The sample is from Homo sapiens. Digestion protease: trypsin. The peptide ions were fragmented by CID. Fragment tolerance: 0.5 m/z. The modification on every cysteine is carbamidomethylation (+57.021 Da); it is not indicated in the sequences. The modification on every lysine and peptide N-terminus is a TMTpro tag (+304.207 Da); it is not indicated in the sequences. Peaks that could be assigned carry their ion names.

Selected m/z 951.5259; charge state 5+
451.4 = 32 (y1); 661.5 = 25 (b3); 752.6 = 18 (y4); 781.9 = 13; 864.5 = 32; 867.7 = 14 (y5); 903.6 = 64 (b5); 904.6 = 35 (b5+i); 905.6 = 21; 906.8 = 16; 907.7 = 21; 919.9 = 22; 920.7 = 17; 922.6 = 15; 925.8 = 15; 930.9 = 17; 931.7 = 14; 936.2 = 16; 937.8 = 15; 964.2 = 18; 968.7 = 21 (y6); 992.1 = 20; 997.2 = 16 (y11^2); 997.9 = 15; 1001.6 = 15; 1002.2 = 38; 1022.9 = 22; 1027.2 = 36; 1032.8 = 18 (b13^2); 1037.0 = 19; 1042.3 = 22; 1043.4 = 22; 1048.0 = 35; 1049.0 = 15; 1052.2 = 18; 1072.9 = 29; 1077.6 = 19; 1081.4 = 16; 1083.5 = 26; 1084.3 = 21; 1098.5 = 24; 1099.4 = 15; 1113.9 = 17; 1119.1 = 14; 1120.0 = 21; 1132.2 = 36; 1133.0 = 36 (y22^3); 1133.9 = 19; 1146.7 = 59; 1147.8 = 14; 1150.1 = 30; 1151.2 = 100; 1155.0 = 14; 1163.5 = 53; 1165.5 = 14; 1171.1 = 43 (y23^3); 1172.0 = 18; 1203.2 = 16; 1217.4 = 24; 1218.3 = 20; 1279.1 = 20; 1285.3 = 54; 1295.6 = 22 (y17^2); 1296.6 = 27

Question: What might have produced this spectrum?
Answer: {"EQVLEPMLNGTDKTPALISDYKEYHTDTTVK": 0.99}

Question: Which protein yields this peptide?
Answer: DNA topoisomerase 2-beta (TOP2B, Q02880), residues 958 to 988.

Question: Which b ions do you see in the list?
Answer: b3, b5 and b13.

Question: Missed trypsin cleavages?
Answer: 2 skipped, after K13 and K22.

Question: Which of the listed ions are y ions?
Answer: y1, y4, y5, y6, y11, y17, y22 and y23.